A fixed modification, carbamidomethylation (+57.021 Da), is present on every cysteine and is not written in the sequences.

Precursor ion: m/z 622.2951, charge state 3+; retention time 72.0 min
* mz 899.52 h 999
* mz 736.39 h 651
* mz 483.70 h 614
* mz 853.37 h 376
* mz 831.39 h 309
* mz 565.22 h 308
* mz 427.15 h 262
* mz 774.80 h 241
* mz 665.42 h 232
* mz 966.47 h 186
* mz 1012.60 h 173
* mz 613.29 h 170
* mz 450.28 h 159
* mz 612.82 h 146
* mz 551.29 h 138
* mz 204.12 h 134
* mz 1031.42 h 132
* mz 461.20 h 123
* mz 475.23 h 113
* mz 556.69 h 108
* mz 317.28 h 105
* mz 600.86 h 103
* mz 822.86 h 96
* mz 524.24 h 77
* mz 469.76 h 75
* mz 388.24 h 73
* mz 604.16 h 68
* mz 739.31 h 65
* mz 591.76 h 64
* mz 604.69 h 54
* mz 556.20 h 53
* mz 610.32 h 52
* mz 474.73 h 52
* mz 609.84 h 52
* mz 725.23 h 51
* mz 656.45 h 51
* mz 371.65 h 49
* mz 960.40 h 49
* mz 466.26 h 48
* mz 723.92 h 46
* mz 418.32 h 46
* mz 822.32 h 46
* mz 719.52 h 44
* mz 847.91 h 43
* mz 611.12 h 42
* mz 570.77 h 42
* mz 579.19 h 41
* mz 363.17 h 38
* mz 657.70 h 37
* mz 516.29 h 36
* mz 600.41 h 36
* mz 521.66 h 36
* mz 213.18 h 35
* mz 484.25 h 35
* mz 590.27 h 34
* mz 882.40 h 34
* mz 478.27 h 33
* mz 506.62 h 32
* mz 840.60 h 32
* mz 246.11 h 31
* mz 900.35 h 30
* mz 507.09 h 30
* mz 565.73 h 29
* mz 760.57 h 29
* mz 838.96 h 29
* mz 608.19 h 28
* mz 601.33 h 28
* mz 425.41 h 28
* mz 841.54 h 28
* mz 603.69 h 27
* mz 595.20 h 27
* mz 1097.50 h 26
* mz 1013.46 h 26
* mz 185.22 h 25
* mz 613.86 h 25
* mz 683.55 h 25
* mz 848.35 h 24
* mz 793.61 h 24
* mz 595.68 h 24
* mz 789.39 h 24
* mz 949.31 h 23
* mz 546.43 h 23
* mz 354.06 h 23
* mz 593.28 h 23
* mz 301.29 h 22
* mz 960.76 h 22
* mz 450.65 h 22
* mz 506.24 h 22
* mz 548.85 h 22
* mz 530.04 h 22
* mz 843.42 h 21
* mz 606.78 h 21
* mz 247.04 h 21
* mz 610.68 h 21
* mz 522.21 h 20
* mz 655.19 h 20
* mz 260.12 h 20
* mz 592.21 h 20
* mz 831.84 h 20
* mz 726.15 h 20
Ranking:
1. DHGDVSNQLYANYAIGK	almost certain, 99%
Formula: C81H121N23O28 | Matched intensity: 65% | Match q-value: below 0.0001 | Measured neutral mass: 1863.863 Da
Peak labels:
y2	204.12
y3	317.28
y4	388.24
b8^2+	427.15
y8^2+	450.28
b9^2+	483.70
b5-H2O	506.24
b5	524.24
y5	551.29
b10-H2O^2+ or b10-NH3^2+	556.69
b10^2+	565.22
b6-H2O	593.28
b11^2+	600.86
y6	665.42
b7	725.23
b7 isotope	726.15
y7	736.39
b13^2+	739.31
b14^2+	774.80
b15-NH3^2+ or b15-H2O^2+	822.86
b15^2+	831.39
b8	853.37
y8	899.52
y8 isotope	900.35
b9	966.47
y9	1012.60
y9 isotope	1013.46

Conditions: Taxon: Prymnesium parvum. Recorded for this sample: strain: 12B1; material: lyophilized cell pellet; extract: tryptic peptides (urea/SDS lysate). The protease here was trypsin. Spectra were acquired by CID fragmentation; the instrument was Orbitrap Fusion. Fragment masses are of low resolution, good to about 0.5 m/z.